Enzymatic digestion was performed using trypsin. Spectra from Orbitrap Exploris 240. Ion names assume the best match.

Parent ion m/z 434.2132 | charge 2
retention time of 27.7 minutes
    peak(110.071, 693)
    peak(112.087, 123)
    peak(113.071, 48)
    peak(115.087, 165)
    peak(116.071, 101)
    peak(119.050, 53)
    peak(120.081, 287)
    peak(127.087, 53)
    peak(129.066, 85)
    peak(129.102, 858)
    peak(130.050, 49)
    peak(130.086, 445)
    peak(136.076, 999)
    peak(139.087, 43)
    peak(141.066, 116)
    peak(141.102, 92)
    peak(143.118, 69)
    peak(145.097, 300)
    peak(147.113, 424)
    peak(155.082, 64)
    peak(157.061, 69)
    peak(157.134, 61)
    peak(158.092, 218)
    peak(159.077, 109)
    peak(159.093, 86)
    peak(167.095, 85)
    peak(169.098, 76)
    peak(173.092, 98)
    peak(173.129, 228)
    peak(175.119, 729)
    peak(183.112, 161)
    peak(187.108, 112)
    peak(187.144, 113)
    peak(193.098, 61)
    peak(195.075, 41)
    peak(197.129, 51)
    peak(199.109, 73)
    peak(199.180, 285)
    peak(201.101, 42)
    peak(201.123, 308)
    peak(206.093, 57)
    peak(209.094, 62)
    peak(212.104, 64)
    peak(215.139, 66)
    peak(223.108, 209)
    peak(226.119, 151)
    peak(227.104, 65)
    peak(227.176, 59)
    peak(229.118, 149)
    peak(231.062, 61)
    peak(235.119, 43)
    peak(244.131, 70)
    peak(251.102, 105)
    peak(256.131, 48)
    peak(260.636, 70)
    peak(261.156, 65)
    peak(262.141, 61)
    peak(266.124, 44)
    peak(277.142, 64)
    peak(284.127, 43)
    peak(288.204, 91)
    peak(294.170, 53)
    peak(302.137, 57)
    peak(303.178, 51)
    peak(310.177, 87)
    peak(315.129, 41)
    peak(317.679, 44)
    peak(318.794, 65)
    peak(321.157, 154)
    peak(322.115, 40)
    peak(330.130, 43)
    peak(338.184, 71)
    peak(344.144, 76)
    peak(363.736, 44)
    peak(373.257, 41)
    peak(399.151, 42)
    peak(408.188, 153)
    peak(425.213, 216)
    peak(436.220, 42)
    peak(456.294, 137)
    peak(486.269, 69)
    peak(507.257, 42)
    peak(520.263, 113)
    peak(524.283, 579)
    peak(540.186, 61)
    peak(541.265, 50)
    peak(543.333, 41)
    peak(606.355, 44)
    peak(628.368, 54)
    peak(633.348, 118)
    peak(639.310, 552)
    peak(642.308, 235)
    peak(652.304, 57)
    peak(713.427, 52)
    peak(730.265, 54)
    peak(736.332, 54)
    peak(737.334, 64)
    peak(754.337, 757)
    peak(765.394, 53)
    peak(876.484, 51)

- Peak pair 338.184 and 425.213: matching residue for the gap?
  They sit 87.029 apart, and that matches serine (S) (residue mass 87.032).

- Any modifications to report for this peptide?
  No modifications to list.

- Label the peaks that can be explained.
  175.119  y1 +R
338.184  y2 +Y
425.213  y3 +S
524.283  y4 +V
639.310  y5 +D
754.337  y6 +D
229.118  b2 +ID
344.144  b3 +D
158.092  y1-NH3
321.157  y2-NH3
408.188  y3-NH3
507.257  y4-NH3
736.332  y6-H2O
201.123  a2
302.137  int DVS
330.130  int DDV
112.087  R-NH3 immonium
136.076  Y immonium

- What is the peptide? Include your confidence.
  IDDVSYR (99%)

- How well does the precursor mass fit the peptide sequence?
  Error -1.8 ppm vs. calculated m/z 434.2140.

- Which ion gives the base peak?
  Peak at m/z 136.076, assigned Y immonium: the immonium ion of tyrosine.

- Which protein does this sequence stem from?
  Neural cell adhesion molecule L1-like protein (CHL1, G1SLX1), residues 313 to 319.

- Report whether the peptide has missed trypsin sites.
  Zero missed sites.